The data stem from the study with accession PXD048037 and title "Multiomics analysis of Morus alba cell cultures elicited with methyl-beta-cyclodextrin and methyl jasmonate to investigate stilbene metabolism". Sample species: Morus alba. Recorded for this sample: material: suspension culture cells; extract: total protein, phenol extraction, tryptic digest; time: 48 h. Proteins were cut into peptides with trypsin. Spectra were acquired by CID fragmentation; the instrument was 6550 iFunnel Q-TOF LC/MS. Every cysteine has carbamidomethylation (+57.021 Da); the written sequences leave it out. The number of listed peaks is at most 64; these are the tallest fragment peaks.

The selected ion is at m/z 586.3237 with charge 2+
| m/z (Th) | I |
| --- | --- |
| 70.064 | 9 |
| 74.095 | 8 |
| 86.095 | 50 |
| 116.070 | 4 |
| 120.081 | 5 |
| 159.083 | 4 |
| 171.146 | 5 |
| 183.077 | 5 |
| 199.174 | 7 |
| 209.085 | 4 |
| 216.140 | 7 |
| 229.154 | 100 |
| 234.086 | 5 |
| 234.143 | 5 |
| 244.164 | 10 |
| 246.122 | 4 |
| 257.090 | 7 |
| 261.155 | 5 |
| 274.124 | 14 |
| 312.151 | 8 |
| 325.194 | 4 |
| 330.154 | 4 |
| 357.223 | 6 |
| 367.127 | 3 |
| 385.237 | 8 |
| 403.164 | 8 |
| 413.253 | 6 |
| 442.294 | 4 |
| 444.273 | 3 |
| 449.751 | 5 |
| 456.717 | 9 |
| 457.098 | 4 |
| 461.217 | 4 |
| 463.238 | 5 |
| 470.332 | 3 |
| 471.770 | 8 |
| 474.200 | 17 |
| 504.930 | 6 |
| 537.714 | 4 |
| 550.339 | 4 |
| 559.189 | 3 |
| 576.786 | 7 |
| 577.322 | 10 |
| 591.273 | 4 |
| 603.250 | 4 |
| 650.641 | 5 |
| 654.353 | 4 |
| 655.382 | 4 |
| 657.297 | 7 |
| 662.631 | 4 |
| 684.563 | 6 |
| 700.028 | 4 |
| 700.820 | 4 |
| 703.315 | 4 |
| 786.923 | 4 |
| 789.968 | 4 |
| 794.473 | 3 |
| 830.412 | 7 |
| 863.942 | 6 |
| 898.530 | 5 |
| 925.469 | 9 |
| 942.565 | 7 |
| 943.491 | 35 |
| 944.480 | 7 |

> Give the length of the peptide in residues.
10 residues long.

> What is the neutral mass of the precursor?
1170.633 Da [(m/z − 1.00728) × 2].

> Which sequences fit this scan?
ICEAIDKIPL, very strong

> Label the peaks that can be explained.
70.064 is imm P | 86.095 is imm L/I | 229.154 is y2 | 274.124 is b2 | 403.164 is b3 | 463.238 is b8-H2O^2 | 470.332 is y4 | 474.200 is b4 | 577.322 is precursor-H2O^2 | 830.412 is b7 | 898.530 is y8 | 925.469 is b8-H2O | 943.491 is b8

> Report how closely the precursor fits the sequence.
Against the calculated m/z of 586.3232, the error is +0.9 ppm.

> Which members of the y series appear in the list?
y2, y4 and y8.

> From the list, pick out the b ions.
b2, b3, b4, b7 and b8.

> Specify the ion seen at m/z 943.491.
m/z 943.491 represents b8, namely the first 8 residues (ICEAIDKI), charge 1+.